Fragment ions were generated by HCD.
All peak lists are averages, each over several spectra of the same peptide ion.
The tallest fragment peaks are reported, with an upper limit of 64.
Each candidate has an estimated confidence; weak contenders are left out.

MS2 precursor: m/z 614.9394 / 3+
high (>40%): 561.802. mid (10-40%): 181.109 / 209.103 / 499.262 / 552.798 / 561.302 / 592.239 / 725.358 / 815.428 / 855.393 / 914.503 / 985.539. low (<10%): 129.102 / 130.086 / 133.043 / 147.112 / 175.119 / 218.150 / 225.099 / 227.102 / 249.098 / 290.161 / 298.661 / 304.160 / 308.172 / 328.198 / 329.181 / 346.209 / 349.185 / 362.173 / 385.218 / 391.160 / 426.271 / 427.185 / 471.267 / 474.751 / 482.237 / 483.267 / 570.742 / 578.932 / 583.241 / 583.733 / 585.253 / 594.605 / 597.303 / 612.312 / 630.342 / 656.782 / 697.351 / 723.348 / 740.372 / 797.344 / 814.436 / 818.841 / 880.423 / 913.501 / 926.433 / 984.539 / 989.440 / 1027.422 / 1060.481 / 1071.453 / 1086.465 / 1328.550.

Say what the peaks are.
147.11: y1 +K; 218.15: y2 +A; 346.21: y3 +Q; 483.27: y4 +H; 612.31: y5 +E; 740.37: y6 +Q; 855.39: y7 +D; 926.43: y8 +A; 1086.47: y9 +C(+57.02); 656.78: y11^2 +PE; 129.10: y1-H2O; 130.09: y1-NH3; 328.20: y3-H2O; 329.18: y3-NH3; 723.35: y6-NH3; 362.17: y6-NH3^2; 133.04: immonium C(cam)

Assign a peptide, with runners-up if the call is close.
{"LR(+31.99)DNPEC(+57.02)ADQEHQAK": "very high"}

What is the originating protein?
Phosphoribosylformylglycinamidine synthase (purL, P15254), residues 995 to 1009.